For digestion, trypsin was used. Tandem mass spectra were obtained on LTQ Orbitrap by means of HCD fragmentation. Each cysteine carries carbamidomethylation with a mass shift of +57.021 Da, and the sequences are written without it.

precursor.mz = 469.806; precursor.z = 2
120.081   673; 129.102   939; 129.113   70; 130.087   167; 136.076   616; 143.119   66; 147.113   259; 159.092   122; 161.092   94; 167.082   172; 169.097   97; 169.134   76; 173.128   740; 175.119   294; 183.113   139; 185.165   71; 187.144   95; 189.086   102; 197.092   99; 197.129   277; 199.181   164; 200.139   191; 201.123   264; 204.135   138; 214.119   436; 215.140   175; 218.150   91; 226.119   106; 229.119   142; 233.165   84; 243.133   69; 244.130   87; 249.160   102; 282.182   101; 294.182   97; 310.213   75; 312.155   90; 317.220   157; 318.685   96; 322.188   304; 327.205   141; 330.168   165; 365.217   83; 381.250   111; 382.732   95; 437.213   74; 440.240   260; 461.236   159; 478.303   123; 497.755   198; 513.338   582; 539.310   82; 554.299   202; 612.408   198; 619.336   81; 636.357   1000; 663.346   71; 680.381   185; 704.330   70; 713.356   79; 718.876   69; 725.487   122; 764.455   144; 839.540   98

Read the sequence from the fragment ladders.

Precursor at m/z 469.806 and 2+, hence neutral mass 937.597 Da.

The y series goes from the C-terminus, and its starting value is water plus a proton (19.018):
y1 147.113: +128.095 = K
y2 204.135: +57.022 = G
y3 317.220: +113.085 = L/I
y5 513.338: +196.118 = a gap consistent with P + V
y6 612.408: +99.070 = V
y7 725.487: +113.079 = L/I
y8 839.540: +114.053 = N
Subtract the last y ion from the whole peptide (MH+): 99.06 = V

b ions, from the N-terminus, starting at a proton (1.007):
b2 214.119: +213.112 = a gap consistent with G + R, or N + V
b3 327.205: +113.086 = L/I

Result: VNLV[196.118 Da]LGK, incomplete where a mass is shown. Any L could be I.

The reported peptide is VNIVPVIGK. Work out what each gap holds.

196.118 Da is PV, whose residues add up to 196.121.
Its calculated mass is 937.596 Da, and the precursor gives 937.597.

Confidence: 0.99
Interpreted peaks:
- 147.113: y1 +K
- 204.135: y2 +G
- 317.220: y3 +I
- 513.338: y5 +PV
- 612.408: y6 +V
- 725.487: y7 +I
- 839.540: y8 +N
- 214.119: b2 +VN
- 327.205: b3 +I
- 129.102: y1-H2O
- 130.087: y1-NH3
- 197.092: b2-NH3